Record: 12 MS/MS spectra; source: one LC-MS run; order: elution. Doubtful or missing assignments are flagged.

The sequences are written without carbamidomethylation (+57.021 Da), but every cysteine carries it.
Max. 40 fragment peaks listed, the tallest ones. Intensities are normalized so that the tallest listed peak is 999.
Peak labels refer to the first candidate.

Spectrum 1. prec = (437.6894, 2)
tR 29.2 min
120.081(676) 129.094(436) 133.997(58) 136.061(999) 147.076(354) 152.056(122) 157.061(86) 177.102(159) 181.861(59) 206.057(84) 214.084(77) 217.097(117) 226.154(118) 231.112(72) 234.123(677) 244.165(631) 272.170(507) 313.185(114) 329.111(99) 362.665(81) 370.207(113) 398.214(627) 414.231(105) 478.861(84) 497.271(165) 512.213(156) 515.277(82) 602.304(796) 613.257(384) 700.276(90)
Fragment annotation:
ion	m/z
a2	234.123
imm. F	120.081
y2	244.165
y5	613.257
y4	512.213
y2-H2O	226.154
y3-H3PO4	313.185
y4-H3PO4	414.231
y5-H3PO4	515.277
Rank 1: NFTTS[+79.9663]PK (probable, 90%) / NFTT[+79.9663]SPK (outside chance, 5%)
Elemental formula: C35H56N9O15P
Source protein: Ubiquitin carboxyl-terminal hydrolase 4 (USP4, Q13107)
Taxon: Homo sapiens
Neutral mass: 873.364 Da

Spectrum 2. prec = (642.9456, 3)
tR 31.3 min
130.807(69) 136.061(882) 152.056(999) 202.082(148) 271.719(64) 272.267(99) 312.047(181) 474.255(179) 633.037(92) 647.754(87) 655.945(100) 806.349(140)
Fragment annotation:
ion	m/z
y4	474.255
b2	202.082
y14^2+	806.349
Rank 1: NSNFSVQHPSSTS[+79.9663]PTEK (outside chance, 30%) / NSNFSVQHPS[+79.9663]STSPTEK (outside chance, 10%) / NSNFSVQHPSS[+79.9663]TSPTEK (outside chance, 10%) / NSNFS[+79.9663]VQHPSSTSPTEK (outside chance, 5%)
Neutral mass: 1925.815 Da

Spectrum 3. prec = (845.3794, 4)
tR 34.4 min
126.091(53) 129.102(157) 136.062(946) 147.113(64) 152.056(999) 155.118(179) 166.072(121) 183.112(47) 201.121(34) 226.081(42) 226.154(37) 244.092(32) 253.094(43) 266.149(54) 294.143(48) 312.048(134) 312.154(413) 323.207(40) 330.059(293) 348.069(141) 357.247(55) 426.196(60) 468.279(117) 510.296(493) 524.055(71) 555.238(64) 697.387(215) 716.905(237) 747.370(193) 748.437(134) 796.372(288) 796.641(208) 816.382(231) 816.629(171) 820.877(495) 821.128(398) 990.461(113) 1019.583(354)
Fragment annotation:
ion	m/z
precursor-H3PO4^4+	820.877
y9^2+	510.296
b3-H3PO4	312.154
precursor-H3PO4^4+ M+1	821.128
y9	1019.583
y13^2+	716.905
y6	697.387
y1-H2O	129.102
y4-NH3	468.279
y25^3+	990.461
b9^2+	555.238
y1	147.113
b4-H3PO4	426.196
y3	357.247
b2-H3PO4	183.112
a2	253.094
internal KPP	323.207
Rank 1: S[+79.9663]LENETLNKEEDCHS[+79.9663]PTSKPPKPDQPLK (uncertain, 55%) / S[+79.9663]LENET[+79.9663]LNKEEDCHSPTSKPPKPDQPLK (outside chance, 35%)
Source protein: Eukaryotic translation initiation factor 4B (EIF4B, P23588)
Taxon: Homo sapiens
Neutral mass: 3377.488 Da

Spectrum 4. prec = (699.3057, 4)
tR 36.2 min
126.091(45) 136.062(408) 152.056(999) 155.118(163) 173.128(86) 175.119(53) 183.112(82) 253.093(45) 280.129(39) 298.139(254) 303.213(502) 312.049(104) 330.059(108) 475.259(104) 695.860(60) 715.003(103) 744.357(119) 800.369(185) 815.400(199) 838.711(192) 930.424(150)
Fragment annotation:
ion	m/z
y2	303.213
b3-H3PO4	298.139
y8	815.400
y24^3+	838.711
y23^3+	800.369
y9	930.424
y7	744.357
y4	475.259
b2-H3PO4	183.112
y1	175.119
a2	253.093
Rank 1: S[+79.9663]LDGAEFSRPASVSENHDAGPDGDKR (favoured, 80%)
Neutral mass: 2793.194 Da

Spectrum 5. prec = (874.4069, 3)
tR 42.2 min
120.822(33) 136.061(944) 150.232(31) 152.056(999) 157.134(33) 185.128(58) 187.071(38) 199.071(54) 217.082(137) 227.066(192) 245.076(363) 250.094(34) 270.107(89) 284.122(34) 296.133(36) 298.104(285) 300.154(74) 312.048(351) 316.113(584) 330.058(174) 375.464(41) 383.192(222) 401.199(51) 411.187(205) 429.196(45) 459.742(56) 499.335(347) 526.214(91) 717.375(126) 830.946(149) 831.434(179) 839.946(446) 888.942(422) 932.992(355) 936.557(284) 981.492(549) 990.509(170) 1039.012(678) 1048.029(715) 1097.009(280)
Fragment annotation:
ion	m/z
y21-H3PO4^2+	1048.029
b3	316.113
y17-H3PO4^2+	839.946
y17^2+	888.942
b2	245.076
y19-H3PO4^2+	932.992
y4	499.335
b3-H2O	298.104
y9-H3PO4	936.557
y21^2+	1097.009
b4-H2O	411.187
b2-H2O	227.066
y20-H3PO4^2+	990.509
a2	217.082
b5-H2O	526.214
internal DAL	300.154
internal AL	185.128
a4	401.199
b4	429.196
internal DA	187.071
internal HAS	296.133
internal AL-CO	157.134
Rank 1: EDALDDSVSSSSVHASPLASS[+79.9663]PVRK (favoured, 65%) / EDALDDSVSSSSVHASPLAS[+79.9663]SPVRK (outside chance, 20%)
Neutral mass: 2620.199 Da

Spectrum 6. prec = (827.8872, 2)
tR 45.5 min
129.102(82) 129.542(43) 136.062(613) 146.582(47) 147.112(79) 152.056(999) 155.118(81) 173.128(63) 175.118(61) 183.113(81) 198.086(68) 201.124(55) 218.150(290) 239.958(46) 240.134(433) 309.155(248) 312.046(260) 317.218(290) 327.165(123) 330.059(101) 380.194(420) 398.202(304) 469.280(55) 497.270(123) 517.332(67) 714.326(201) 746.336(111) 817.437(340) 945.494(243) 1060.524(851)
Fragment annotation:
ion	m/z
y10	1060.524
b3-H3PO4	240.134
y8	817.437
b5-H3PO4	398.202
y2	218.150
y3	317.218
y9	945.494
b6-H3PO4	497.270
b4-H3PO4	327.165
y1-H2O	129.102
b2-H3PO4	183.113
y1	147.112
y5	517.332
y2-NH3	201.124
Rank 1: S[+79.9663]IGSAVDQGNESIVAK (probable, 85%) / SIGS[+79.9663]AVDQGNESIVAK (outside chance, 15%)
Elemental formula: C65H112N19O29P
Source protein: Rac GTPase-activating protein 1 (RACGAP1, Q9H0H5)
Taxon: Homo sapiens
Neutral mass: 1653.760 Da

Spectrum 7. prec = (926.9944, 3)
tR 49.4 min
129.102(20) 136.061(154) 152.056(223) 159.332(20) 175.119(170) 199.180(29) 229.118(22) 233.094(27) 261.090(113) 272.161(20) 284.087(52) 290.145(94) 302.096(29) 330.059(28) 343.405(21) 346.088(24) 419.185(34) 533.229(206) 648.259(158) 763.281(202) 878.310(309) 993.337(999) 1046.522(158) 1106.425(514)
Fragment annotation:
ion	m/z
y8	993.337
y9	1106.425
y7	878.310
y4	533.229
y6	763.281
y1	175.119
y5	648.259
b2	261.090
y2	290.145
y3	419.185
internal ADD	302.096
a2	233.094
internal DDD	346.088
internal DL	229.118
Rank 1: MES[+79.9663]EGGADDSAEEGDLLDDDDNEDR (uncertain, 50%) / MESEGGADDS[+79.9663]AEEGDLLDDDDNEDR (uncertain, 40%)
Source protein: Heterogeneous nuclear ribonucleoproteins C1/C2 (HNRNPC, P07910)
Taxon: Homo sapiens
Neutral mass: 2777.961 Da

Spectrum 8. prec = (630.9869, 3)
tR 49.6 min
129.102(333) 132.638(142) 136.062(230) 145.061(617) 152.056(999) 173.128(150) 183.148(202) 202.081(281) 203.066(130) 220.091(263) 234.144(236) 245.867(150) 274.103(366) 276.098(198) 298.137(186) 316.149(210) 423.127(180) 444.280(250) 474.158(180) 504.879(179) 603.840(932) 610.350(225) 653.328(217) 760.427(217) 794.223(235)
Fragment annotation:
ion	m/z
y11-H3PO4^2+	603.840
b2	145.061
b3	274.103
y1-H2O	129.102
y4	444.280
y2	234.144
y6-H3PO4	610.350
y14-H3PO4^2+	760.427
Rank 1: SGEISLPIKEEPS[+79.9663]PISK (probable, 90%)
Elemental formula: C80H136N19O31P
Source protein: Myocardin-related transcription factor B (MRTFB, Q9ULH7)
Taxon: Homo sapiens
Neutral mass: 1889.939 Da

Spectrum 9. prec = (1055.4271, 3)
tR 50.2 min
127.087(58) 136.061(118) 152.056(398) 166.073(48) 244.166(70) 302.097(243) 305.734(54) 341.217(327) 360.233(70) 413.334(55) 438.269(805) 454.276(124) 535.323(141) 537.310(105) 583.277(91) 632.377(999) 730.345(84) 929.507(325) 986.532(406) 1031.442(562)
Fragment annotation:
ion	m/z
y6	632.377
y4	438.269
b9	1031.442
y10	986.532
y3	341.217
y9	929.507
b3	302.097
y5	535.323
y2	244.166
Rank 1: ADDFPVRDDPS[+79.9663]DVT[+79.9663]DEDEGPAEPPPPPK (probable, 90%)
Elemental formula: C129H192N32O57P2
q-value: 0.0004
Source protein: Rab-like protein 6 (RABL6, Q3YEC7)
Taxon: Homo sapiens
Neutral mass: 3163.259 Da

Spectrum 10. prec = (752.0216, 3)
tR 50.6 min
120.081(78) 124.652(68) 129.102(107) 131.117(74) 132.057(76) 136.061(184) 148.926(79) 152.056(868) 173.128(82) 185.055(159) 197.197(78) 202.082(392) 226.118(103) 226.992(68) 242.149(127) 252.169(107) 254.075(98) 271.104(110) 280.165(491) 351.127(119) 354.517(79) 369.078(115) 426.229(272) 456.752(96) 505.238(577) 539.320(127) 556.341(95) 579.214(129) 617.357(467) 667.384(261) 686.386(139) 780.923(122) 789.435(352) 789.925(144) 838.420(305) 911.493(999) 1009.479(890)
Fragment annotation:
ion	m/z
y9-H3PO4	911.493
y9	1009.479
y9^2+	505.238
y6	617.357
b2	202.082
y15-H3PO4^2+	789.435
y15^2+	838.420
b2-NH3	185.055
y7-H3PO4	686.386
b5	579.214
internal IQ	242.149
internal PSIQL	539.320
b3	369.078
b3-H3PO4	271.104
y1-H2O	129.102
internal QP	226.118
Rank 1: SNS[+79.9663]PLPSIQLQPQS[+79.9663]PSASKK (probable, 90%)
Elemental formula: C90H154N26O37P2
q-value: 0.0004
Source protein: Protocadherin-1 (PCDH1, Q08174)
Taxon: Homo sapiens
Neutral mass: 2253.043 Da

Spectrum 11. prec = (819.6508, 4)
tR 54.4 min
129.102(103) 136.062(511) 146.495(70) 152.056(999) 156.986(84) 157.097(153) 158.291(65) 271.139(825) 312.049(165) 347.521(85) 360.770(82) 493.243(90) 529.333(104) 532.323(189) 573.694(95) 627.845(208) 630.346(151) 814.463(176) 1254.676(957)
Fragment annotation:
ion	m/z
y4	532.323
b8	814.463
b5	529.333
Rank 1: KTVSLTPSPTTQVETPDLVDHDNTS[+79.9663]PLFR (uncertain, 45%) / KTVSLTPSPTTQVET[+79.9663]PDLVDHDNTSPLFR (outside chance, 10%)
Neutral mass: 3274.574 Da

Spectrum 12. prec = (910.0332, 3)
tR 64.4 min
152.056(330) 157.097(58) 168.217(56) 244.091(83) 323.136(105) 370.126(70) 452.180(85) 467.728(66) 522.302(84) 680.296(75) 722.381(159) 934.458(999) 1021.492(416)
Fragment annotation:
ion	m/z
y8	934.458
y9	1021.492
y6	722.381
b3	323.136
b4	452.180
y4	522.302
internal NE	244.091
y8^2+	467.728
Rank 1: [-17.0265]-QPNEGS[+79.9663]SSQEEEGPSTSPDAESLFR (outside chance, 20%) / [-17.0265]-QPNEGSSS[+79.9663]QEEEGPSTSPDAESLFR (outside chance, 20%) / [-17.0265]-QPNEGSS[+79.9663]SQEEEGPSTSPDAESLFR (outside chance, 20%) / [-17.0265]-QPNEGSSSQEEEGPS[+79.9663]TSPDAESLFR (outside chance, 20%)
Neutral mass: 2727.078 Da

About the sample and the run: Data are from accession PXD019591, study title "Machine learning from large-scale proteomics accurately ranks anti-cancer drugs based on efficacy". The sample is from Homo sapiens. Recorded for this sample: material: cancer cell line. Peptides were generated by digestion with trypsin. Spectra were acquired on Q Exactive Plus.